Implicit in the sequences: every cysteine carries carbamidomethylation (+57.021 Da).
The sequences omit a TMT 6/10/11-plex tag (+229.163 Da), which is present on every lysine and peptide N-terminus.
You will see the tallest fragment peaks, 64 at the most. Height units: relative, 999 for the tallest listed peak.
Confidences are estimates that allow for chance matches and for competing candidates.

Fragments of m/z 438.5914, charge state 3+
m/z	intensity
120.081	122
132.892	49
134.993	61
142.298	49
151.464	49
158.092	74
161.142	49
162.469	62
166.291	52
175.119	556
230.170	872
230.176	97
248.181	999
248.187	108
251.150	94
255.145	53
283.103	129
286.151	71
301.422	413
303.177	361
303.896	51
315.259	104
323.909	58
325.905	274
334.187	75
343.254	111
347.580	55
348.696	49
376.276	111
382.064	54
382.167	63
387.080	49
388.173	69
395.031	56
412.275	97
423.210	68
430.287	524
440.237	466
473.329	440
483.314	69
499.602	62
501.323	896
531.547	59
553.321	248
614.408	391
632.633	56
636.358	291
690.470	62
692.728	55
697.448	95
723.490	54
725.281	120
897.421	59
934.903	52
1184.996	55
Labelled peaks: y1 +R 175.119, y2 +Q 303.177, y3 +H 440.237, y4 +L 553.321, b1 +I 343.254, b2 +S 430.287, b3 +A 501.323, b4 +L 614.408, y1-NH3 158.092, y2-NH3 286.151, y3-NH3 423.210, y5-CH4SO 636.358, b2-H2O 412.275, b3-H2O 483.314, b5-CH4SO 697.448, a1 315.259, a3 473.329, internal LH 251.150, whole tag 230.170
Possible peptides:
1. ISALM[Oxidation]LHQR, 99%
Formula: C54[13C]4H101N16[15N]O15S
Theoretical neutral mass: 1312.7488 Da
Precursor error: +2.7 ppm
Intensity explained: 60%
Backbone bonds with an ion: 8 of 8

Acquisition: The specimen is from Mus musculus. Experimental condition: run type: fraction series; material: hippocampus; time: 12 months of age; extract: RIPA-insoluble fraction (8 M urea, 2% SDS); tmt mix: wild type and N40K transgenic; fraction: 35. Proteins were cut into peptides with trypsin. How were the spectra acquired? On Q Exactive HF, using HCD.